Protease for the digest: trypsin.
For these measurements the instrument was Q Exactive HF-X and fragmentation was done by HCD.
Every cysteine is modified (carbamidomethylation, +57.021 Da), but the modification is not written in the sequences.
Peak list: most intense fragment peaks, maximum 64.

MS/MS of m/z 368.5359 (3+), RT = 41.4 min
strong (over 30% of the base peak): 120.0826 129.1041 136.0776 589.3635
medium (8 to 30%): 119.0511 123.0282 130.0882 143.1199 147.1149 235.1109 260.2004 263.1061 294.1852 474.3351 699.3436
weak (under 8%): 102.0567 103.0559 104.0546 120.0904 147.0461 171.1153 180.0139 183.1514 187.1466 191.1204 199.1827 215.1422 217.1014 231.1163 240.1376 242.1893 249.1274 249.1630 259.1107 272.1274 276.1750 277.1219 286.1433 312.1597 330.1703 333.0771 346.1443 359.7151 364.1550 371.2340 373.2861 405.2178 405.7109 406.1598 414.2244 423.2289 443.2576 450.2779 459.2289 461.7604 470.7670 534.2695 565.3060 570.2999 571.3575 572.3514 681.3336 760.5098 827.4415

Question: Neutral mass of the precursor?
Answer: It comes to 1102.586 Da, via (m/z − 1.00728) × 3.

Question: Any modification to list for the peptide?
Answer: No.

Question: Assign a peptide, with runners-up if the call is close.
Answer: YLKEFEFK
Match probability: 99%

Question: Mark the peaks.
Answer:
102.0567 → immonium E
120.0826 → immonium F
129.1041 → y(1)-H2O+
130.0882 → y(1)-NH3+
136.0776 → immonium Y
147.1149 → y(1)+
242.1893 → int(LK)
249.1274 → int(EF-CO)
249.1630 → a(2)+
259.1107 → int(EF-H2O)
276.1750 → y(2)-H2O+
277.1219 → int(EF)
294.1852 → y(2)+
371.2340 → int(LKE)
405.2178 → y(3)-H2O+
405.7109 → b(6)++
414.2244 → y(6)++
423.2289 → y(3)+
461.7604 → y(7)-H2O++
470.7670 → y(7)++
570.2999 → y(4)+
681.3336 → y(5)-H2O+
699.3436 → y(5)+
827.4415 → y(6)+

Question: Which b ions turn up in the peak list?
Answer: b6.

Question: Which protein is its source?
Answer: Nicotinate phosphoribosyltransferase (CKN69_00225, A0A2R7ZXR6, Carnobacterium divergens), residues 89 to 96 (not unique: other genes encoding it, 1).

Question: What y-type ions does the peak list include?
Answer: y1, y2, y3, y4, y5, y6 and y7.